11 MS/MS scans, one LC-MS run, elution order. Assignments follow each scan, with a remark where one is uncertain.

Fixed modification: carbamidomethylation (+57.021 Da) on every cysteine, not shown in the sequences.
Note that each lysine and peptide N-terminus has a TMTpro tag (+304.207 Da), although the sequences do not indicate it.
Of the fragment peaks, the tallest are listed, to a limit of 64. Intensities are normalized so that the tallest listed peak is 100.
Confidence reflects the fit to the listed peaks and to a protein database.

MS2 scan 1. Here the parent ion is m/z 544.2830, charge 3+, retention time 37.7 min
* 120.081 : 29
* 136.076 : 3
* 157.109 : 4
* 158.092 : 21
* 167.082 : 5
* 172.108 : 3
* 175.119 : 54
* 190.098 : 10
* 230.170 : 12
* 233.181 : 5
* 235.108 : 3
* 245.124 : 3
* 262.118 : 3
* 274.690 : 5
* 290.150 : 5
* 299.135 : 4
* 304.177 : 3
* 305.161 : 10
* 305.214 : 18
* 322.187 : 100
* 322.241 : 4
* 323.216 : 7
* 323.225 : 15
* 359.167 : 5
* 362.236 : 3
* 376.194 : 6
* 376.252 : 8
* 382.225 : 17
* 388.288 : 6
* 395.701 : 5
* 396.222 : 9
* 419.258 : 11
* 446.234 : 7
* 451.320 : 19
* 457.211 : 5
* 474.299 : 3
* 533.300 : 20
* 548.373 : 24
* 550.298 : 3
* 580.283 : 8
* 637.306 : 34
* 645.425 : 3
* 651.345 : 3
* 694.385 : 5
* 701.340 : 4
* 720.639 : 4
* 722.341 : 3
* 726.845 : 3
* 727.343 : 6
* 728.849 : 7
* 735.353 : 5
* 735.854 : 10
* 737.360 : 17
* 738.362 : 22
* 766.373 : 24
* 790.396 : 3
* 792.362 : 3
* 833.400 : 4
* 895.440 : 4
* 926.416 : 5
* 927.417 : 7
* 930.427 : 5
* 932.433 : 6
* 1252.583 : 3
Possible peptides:
1. GGNFSGR[Methyl]GGFGGSR 0.35
Fragment matches: 120.081 is imm F, 157.109 is y1-H2O, 158.092 is y1-NH3, 175.119 is y1, 245.124 is y2-NH3, 262.118 is int(GGF), 305.214 is whole tag, 359.167 is y4-NH3, 362.236 is b1, 376.194 is y4, 395.701 is y8-NH3^2+, 419.258 is b2, 533.300 is b3, 580.283 is y6, 637.306 is y7, 790.396 is y8-NH3, 1252.583 is y13-NH3

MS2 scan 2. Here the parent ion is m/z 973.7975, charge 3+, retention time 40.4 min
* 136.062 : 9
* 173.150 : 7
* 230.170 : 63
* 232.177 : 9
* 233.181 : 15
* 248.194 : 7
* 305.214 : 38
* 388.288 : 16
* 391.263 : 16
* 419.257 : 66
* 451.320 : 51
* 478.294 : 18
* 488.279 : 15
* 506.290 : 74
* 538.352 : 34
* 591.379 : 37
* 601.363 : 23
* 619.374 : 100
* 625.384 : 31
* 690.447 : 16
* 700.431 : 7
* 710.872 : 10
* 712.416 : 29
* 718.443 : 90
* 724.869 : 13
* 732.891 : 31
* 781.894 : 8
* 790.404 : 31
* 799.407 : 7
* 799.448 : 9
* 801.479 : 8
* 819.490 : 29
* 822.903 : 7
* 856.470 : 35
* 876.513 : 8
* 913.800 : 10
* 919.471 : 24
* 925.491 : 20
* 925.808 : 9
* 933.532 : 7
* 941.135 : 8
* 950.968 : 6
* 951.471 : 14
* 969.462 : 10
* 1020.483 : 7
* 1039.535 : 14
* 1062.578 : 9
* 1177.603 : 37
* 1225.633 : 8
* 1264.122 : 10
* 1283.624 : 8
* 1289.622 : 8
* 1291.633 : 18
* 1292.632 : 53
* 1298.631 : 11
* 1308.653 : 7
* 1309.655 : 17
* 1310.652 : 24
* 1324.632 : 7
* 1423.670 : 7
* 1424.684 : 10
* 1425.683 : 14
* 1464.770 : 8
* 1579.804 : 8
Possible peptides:
1. NSLVTGGEDDRM[Oxidation]SVNS[Phospho]GSSSSK at M+1 0.98
Source protein: Cohesin subunit SA-1 (Stag1, Q9D3E6)
Fragment matches: 305.214 is whole tag, 391.263 is a1, 419.257 is b1, 451.320 is y1, 478.294 is a2, 488.279 is b2-H2O, 506.290 is b2, 538.352 is y2, 591.379 is a3, 601.363 is b3-H2O, 619.374 is b3, 625.384 is y3, 690.447 is a4, 700.431 is b4-H2O, 712.416 is y4, 718.443 is b4, 724.869 is b11^2+, 799.448 is y5, 801.479 is b5-H2O, 819.490 is b5, 856.470 is y6, 876.513 is b6, 925.491 is y7-H3PO4, 933.532 is b7, 1039.535 is y8-H3PO4, 1062.578 is b8, 1177.603 is b9, 1225.633 is y10-H3PO4, 1292.632 is b10

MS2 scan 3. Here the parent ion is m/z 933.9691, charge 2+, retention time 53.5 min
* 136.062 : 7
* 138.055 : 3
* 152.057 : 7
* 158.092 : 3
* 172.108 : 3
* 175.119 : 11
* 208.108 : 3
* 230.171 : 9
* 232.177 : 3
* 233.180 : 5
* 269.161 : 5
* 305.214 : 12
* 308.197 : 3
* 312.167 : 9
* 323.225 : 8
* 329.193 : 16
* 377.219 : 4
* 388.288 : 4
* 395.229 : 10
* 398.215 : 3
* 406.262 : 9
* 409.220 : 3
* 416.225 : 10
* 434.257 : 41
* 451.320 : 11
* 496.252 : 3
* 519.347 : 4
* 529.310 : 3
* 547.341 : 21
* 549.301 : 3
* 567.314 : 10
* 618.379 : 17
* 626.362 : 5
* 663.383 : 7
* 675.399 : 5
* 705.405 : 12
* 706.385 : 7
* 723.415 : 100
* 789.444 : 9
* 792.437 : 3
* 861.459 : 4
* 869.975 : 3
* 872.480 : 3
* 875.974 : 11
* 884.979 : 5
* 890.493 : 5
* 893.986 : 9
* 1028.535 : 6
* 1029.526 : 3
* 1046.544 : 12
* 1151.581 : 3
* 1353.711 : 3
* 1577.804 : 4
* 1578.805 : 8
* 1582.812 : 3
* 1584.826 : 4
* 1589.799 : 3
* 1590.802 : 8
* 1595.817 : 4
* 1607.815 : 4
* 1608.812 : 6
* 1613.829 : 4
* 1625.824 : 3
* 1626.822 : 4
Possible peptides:
1. ELAGNTSS[Phospho]PPLSPGR 0.95
Source protein: BCL11 transcription factor A (Bcl11a, Q9QYE3)
Fragment matches: 158.092 is y1-NH3, 175.119 is y1, 305.214 is whole tag, 308.197 is int(PPL), 312.167 is y3-NH3, 329.193 is y3, 395.229 is int(PPLS), 398.215 is y4-H2O, 406.262 is a1, 416.225 is y4, 434.257 is b1, 519.347 is a2, 529.310 is y5, 547.341 is b2, 549.301 is int(PPLSPG), 618.379 is b3, 626.362 is y6, 675.399 is b4, 705.405 is y7-H2O, 706.385 is y7-NH3, 723.415 is y7, 789.444 is b5, 792.437 is y8-H3PO4, 872.480 is b6-H2O, 884.979 is parent-H3PO4^2+, 890.493 is b6, 1046.544 is b8-H3PO4, 1151.581 is y12-H3PO4

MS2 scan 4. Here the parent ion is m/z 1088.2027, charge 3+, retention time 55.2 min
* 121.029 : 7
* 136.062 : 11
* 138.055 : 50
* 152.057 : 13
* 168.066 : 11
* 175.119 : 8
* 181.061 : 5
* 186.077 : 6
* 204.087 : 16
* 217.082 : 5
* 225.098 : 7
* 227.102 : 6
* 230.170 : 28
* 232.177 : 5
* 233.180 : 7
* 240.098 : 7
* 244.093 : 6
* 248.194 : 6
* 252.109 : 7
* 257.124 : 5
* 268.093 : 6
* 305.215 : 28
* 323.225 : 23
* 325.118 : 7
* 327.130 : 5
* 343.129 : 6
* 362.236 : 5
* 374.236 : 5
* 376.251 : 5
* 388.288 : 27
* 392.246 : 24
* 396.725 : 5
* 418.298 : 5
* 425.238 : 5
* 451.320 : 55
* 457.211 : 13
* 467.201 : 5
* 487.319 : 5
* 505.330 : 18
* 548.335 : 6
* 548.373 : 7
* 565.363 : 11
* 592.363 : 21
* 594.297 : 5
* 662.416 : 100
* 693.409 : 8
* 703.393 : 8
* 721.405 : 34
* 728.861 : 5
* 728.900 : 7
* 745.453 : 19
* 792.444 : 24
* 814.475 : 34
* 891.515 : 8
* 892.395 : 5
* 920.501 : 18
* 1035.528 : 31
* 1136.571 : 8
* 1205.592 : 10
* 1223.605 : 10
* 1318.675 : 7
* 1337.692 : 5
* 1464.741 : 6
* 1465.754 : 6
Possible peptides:
1. SLSEAQDTSLQQSVSQNHSST[Phospho]PNK at M+1 0.80
2. SLSEAQDTSLQQSVSQNHS[Phospho]STPNK at M+1 0.05
3. SLSEAQDTSLQQSVSQNHSS[Phospho]TPNK at M+1 0.05
Same sequence; the site is what is uncertain.
Source protein: Deoxynucleotidyltransferase terminal-interacting protein 2 (Dnttip2, Q8R2M2)
Fragment matches for the first candidate: 217.082 is int(SE), 225.098 is int(HS), 244.093 is int(QD), 252.109 is int(NH), 257.124 is int(QQ), 305.215 is whole tag, 392.246 is b1, 451.320 is y1, 467.201 is int(SQNH), 487.319 is b2-H2O, 505.330 is b2, 548.335 is y2-NH3, 565.363 is y2, 592.363 is b3, 662.416 is y3, 693.409 is a4, 703.393 is b4-H2O, 721.405 is b4, 745.453 is y4-H3PO4, 792.444 is b5, 920.501 is b6, 1035.528 is b7, 1136.571 is b8, 1205.592 is b9-H2O, 1223.605 is b9, 1318.675 is b10-H2O, 1464.741 is b11, 1465.754 is b11 isotope

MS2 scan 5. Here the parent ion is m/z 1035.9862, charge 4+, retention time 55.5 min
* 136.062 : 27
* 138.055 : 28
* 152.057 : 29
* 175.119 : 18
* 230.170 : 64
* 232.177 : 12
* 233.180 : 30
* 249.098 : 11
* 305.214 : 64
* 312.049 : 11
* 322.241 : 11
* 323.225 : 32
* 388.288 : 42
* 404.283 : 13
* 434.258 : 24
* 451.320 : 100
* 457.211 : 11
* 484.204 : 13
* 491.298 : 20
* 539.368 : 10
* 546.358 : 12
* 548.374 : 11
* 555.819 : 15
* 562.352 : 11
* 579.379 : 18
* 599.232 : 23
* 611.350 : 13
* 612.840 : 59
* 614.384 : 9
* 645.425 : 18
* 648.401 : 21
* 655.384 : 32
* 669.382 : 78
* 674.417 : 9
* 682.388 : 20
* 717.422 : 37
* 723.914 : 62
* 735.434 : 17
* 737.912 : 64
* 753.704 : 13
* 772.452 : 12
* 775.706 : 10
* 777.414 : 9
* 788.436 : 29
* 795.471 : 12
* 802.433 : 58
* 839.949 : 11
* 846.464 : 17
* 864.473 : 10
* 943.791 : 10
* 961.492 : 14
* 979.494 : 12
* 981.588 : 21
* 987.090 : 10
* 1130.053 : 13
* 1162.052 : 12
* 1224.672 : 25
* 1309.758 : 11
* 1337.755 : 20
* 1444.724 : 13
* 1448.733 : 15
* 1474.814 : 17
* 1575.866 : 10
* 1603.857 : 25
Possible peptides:
1. EKDENLHEPPSS[Phospho]DDM[Oxidation]KSDDESS[Phospho]QK at M+1 0.30
2. EKDENLHEPPSSDDM[Oxidation]KS[Phospho]DDESS[Phospho]QK at M+1 0.30
3. EKDENLHEPPS[Phospho]SDDM[Oxidation]KSDDESS[Phospho]QK at M+1 0.30
Same sequence; the site is what is uncertain.
Source protein: Transcription factor 12 (Tcf12, Q61286)
Fragment matches for the first candidate: 305.214 is whole tag, 434.258 is b1, 451.320 is y1, 491.298 is b3^2+, 555.819 is b4^2+, 562.352 is y2-NH3, 579.379 is y2, 612.840 is b5^2+, 648.401 is y3-H3PO4, 669.382 is b6^2+, 735.434 is y4-H3PO4, 737.912 is b7^2+, 802.433 is b8^2+, 864.473 is y5-H3PO4, 979.494 is y6-H3PO4, 981.588 is b3, 1224.672 is b5, 1309.758 is a6, 1337.755 is b6, 1474.814 is b7, 1575.866 is a8, 1603.857 is b8

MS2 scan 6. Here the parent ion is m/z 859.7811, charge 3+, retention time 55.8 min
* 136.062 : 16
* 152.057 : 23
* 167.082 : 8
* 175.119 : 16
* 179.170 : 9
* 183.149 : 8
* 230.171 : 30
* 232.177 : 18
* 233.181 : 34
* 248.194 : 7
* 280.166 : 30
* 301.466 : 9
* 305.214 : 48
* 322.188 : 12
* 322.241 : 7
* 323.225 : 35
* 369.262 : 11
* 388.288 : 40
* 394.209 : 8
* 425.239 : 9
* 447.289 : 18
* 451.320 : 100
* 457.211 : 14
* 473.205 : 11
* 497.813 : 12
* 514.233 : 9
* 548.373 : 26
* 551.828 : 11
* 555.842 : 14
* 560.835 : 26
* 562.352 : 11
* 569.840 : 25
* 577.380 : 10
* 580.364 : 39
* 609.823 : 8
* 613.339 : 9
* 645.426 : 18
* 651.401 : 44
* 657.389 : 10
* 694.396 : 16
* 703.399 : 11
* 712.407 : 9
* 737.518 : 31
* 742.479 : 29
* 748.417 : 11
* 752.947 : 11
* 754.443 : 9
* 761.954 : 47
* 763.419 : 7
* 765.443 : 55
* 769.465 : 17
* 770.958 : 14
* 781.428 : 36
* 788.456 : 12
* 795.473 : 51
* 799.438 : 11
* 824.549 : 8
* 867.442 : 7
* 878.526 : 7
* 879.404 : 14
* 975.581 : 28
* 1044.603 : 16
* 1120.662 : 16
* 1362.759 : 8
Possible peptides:
1. KSS[Phospho]TGSPTS[Phospho]PINAEK at M+1 0.75
2. KSS[Phospho]TGS[Phospho]PTSPINAEK at M+1 0.15
Same sequence; the site is what is uncertain.
Fragment matches for the first candidate: 305.214 is whole tag, 369.262 is b1^2+, 447.289 is b3-H3PO4^2+, 451.320 is y1, 497.813 is b4-H3PO4^2+, 562.352 is y2-H2O, 569.840 is b6-H3PO4^2+, 580.364 is y2, 609.823 is b6-H2O^2+, 651.401 is y3, 737.518 is b1, 748.417 is y4-NH3, 765.443 is y4, 824.549 is b2, 878.526 is y5, 975.581 is y6, 1044.603 is y7-H3PO4

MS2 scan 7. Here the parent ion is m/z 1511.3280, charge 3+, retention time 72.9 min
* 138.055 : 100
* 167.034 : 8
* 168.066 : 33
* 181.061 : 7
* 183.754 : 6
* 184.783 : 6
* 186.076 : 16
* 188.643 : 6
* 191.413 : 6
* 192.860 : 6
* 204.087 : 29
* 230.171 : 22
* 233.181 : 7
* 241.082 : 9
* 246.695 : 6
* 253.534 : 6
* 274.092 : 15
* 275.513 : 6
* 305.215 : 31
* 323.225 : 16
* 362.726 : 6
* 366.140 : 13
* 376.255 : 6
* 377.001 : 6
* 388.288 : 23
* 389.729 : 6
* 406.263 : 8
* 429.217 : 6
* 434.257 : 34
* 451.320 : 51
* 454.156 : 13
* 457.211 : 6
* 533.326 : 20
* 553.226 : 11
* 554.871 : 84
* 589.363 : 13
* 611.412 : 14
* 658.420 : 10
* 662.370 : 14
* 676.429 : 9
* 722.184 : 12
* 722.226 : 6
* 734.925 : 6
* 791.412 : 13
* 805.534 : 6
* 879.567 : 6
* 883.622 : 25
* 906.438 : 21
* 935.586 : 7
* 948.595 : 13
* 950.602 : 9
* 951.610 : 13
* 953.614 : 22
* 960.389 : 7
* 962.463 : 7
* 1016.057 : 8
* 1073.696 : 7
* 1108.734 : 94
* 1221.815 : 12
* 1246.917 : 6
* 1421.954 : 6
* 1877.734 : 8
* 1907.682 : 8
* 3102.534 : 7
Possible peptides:
1. EVEEDS[Phospho]EDEEM[Oxidation]SEDEDDSS[Phospho]GEEEVVIPQKK at M+2 0.40
2. EVEEDS[Phospho]EDEEM[Oxidation]S[Phospho]EDEDDSSGEEEVVIPQKK at M+2 0.15
3. EVEEDSEDEEM[Oxidation]SEDEDDS[Phospho]S[Phospho]GEEEVVIPQKK at M+2 0.10
4. EVEEDS[Phospho]EDEEM[Oxidation]SEDEDDS[Phospho]SGEEEVVIPQKK at M+2 0.10
Same sequence; the site is what is uncertain.
Fragment matches for the first candidate: 305.215 is whole tag, 406.263 is a1, 434.257 is b1, 451.320 is y1, 533.326 is b2, 554.871 is y4^2+, 611.412 is y5^2+, 658.420 is int(PQK), 662.370 is b3, 791.412 is b4, 883.622 is y2, 906.438 is b5, 1016.057 is y12^2+, 1108.734 is y4, 1221.815 is y5

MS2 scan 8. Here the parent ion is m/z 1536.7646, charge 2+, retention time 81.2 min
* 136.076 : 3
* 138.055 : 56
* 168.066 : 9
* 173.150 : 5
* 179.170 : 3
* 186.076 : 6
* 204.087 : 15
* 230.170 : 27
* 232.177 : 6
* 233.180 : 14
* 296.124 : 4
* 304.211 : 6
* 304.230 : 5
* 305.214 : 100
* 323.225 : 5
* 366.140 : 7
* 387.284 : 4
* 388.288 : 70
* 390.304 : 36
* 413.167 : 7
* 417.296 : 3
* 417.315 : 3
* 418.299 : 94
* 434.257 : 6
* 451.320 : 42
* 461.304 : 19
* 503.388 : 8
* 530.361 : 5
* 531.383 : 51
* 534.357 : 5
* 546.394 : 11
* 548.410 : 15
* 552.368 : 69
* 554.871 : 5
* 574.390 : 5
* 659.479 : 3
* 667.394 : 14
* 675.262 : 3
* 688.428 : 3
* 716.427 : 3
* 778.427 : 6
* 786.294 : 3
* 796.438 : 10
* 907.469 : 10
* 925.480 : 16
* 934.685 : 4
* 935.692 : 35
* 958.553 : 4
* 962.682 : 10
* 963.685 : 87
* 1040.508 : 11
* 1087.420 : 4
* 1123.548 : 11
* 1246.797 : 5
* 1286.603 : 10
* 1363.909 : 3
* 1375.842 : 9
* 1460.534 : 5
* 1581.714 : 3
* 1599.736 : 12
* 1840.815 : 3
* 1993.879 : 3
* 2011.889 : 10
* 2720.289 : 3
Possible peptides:
1. LLKPGEEPSEYT[Phospho]DEEDTK 0.85
2. LLKPGEEPS[Phospho]EYTDEEDTK 0.05
Same sequence; the site is what is uncertain.
Source protein: Membrane-associated progesterone receptor component 2 (Pgrmc2, Q80UU9)
Fragment matches for the first candidate: 136.076 is imm Y, 305.214 is whole tag, 390.304 is a1, 413.167 is int(PGEE), 418.299 is b1, 451.320 is y1, 503.388 is a2, 530.361 is int(KP), 531.383 is b2, 534.357 is y2-H2O, 546.394 is int(LK), 552.368 is y2, 667.394 is y3, 716.427 is int(KPGE), 778.427 is y4-H2O, 796.438 is y4, 907.469 is y5-H2O, 925.480 is y5, 935.692 is a3, 963.685 is b3, 1040.508 is y6, 1123.548 is y7-H3PO4, 1246.797 is b6, 1286.603 is y8-H3PO4, 1375.842 is b7, 1599.736 is y11-H3PO4, 2011.889 is y15-H3PO4

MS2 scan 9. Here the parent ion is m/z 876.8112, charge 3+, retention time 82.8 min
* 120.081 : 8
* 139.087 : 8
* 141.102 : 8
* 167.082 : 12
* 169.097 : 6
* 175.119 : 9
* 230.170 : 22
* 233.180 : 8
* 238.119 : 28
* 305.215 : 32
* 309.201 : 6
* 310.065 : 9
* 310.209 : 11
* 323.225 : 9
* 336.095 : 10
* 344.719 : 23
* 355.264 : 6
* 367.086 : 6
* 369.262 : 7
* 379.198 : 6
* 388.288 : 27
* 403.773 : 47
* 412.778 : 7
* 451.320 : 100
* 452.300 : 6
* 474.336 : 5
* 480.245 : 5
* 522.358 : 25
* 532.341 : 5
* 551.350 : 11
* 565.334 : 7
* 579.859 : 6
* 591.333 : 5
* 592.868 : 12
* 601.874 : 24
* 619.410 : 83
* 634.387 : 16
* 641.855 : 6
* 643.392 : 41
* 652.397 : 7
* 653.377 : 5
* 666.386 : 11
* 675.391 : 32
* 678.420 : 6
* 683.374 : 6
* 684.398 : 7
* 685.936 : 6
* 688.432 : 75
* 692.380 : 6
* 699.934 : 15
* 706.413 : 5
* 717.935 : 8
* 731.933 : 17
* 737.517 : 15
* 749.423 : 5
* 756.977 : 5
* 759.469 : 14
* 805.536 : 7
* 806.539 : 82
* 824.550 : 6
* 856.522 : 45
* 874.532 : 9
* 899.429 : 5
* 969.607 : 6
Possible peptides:
1. KS[Phospho]PPTTM[Oxidation]LLPAS[Phospho]PAK at M+1 0.80
Fragment matches: 141.102 is int(PA-CO), 169.097 is int(PA), 305.215 is whole tag, 310.209 is y3^2+, 336.095 is int(PAS[Phospho]), 344.719 is y4-H3PO4^2+, 369.262 is b1^2+, 403.773 is b2-H3PO4^2+, 451.320 is y1, 452.300 is b3-H3PO4^2+, 522.358 is y2, 551.350 is b5-H3PO4^2+, 591.333 is b5-H2O^2+, 601.874 is b6-H3PO4^2+, 619.410 is y3, 641.855 is b6-H2O^2+, 675.391 is b7-H3PO4^2+, 688.432 is y4-H3PO4, 731.933 is b8-H3PO4^2+, 737.517 is b1, 759.469 is y5-H3PO4, 806.539 is b2-H3PO4, 856.522 is y6-H3PO4, 969.607 is y7-H3PO4

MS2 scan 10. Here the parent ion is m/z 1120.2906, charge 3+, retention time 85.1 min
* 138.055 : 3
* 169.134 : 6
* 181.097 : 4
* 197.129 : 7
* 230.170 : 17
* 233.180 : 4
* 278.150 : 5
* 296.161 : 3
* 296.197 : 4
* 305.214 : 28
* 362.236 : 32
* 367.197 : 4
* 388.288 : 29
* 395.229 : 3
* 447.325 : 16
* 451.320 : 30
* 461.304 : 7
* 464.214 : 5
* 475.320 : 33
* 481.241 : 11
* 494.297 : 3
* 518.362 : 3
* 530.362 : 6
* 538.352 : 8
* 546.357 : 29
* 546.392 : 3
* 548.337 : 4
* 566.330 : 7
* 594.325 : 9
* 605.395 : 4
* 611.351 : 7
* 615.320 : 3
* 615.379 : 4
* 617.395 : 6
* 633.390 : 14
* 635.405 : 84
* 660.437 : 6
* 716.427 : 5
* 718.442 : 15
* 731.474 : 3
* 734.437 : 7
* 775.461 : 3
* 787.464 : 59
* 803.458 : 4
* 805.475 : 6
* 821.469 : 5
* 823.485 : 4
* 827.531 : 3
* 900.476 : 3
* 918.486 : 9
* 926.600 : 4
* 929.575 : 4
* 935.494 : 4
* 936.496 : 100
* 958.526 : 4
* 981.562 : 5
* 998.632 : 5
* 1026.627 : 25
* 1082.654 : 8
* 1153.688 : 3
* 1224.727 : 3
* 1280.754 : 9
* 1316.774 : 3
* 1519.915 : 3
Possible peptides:
1. GIASTSDPPTANIKPTPVVST[Phospho]PSK at M+1 0.65
2. GIASTSDPPTANIKPT[Phospho]PVVSTPSK at M+1 0.25
3. GIASTSDPPT[Phospho]ANIKPTPVVSTPSK at M+1 0.05
Same sequence; the site is what is uncertain.
Source protein: Nucleoprotein TPR (Tpr, F6ZDS4)
Fragment matches for the first candidate: 169.134 is int(PV-CO), 197.129 is int(PV), 278.150 is int(PPT-H2O), 296.161 is int(PPT), 296.197 is int(PVV), 305.214 is whole tag, 362.236 is b1, 367.197 is int(PPTA), 395.229 is int(PTPV), 447.325 is a2, 451.320 is y1, 475.320 is b2, 481.241 is int(PPTAN), 494.297 is int(PTPVV), 518.362 is a3, 530.362 is int(KP), 538.352 is y2, 546.357 is b3, 546.392 is int(IK), 594.325 is int(PPTANI), 605.395 is a4, 615.379 is b4-H2O, 617.395 is y3-H2O, 633.390 is b4, 635.405 is y3, 660.437 is int(NIK), 716.427 is b5-H2O, 718.442 is y4-H3PO4, 731.474 is int(ANIK), 734.437 is b5, 803.458 is b6-H2O, 805.475 is y5-H3PO4, 821.469 is b6, 918.486 is b7-H2O, 929.575 is int(PTANIK), 936.496 is b7, 981.562 is b14^2+

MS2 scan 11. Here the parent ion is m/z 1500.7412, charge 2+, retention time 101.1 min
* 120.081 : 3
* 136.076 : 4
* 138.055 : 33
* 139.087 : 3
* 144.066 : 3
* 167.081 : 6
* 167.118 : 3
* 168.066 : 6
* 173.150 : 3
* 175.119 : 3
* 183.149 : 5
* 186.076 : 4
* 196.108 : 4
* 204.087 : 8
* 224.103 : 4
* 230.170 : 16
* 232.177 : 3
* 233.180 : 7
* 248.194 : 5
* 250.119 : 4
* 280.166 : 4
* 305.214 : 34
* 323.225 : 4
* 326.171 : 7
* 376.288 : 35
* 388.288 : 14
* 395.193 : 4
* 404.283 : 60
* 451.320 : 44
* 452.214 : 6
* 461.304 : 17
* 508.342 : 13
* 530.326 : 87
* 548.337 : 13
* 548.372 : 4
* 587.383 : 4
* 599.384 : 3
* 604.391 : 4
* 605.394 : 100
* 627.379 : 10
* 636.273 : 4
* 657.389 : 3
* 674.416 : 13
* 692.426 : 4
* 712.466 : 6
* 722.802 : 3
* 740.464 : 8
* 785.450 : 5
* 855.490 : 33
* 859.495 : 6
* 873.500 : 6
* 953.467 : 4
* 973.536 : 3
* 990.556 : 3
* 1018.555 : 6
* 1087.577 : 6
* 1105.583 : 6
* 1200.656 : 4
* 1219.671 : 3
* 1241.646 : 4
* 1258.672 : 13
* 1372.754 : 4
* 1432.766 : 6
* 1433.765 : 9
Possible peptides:
1. VGS[Phospho]PLDYSLVDLPSTNGQS[Phospho]PGK at M+1 0.98
Source protein: Remodeling and spacing factor 1 (Rsf1, E9PWW9)
Fragment matches: 136.076 is imm Y, 305.214 is whole tag, 326.171 is int(PLD), 376.288 is a1, 404.283 is b1, 451.320 is y1, 461.304 is b2, 508.342 is y2, 530.326 is b3-H3PO4, 587.383 is y3-H2O, 605.394 is y3, 627.379 is b4-H3PO4, 674.416 is y4-H3PO4, 740.464 is b5-H3PO4, 855.490 is b6-H3PO4, 859.495 is y6-H3PO4, 953.467 is b6, 973.536 is y7-H3PO4, 1018.555 is b7-H3PO4, 1105.583 is b8-H3PO4, 1258.672 is y10-H3PO4, 1432.766 is b11-H3PO4, 1433.765 is b11-H3PO4 isotope

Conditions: This one is from Mus musculus. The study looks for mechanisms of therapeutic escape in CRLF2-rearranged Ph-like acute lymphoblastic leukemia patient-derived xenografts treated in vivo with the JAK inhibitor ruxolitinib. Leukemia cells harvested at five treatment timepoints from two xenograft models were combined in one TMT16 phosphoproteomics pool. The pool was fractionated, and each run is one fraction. Sample conditions: run type: fraction series; material: leukemia cells from xenograft; health: CRLF2-rearranged Ph-like B-cell acute lymphoblastic leukemia; treatment: ruxolitinib in vivo; extract: TiO2 phosphopeptide enrichment; mixed channels: ruxolitinib 0, 3, 7, 28, 56 days in two xenograft models; fraction: 20. Proteins were cut into peptides with trypsin. Spectra were acquired by HCD fragmentation; the instrument was Q Exactive HF.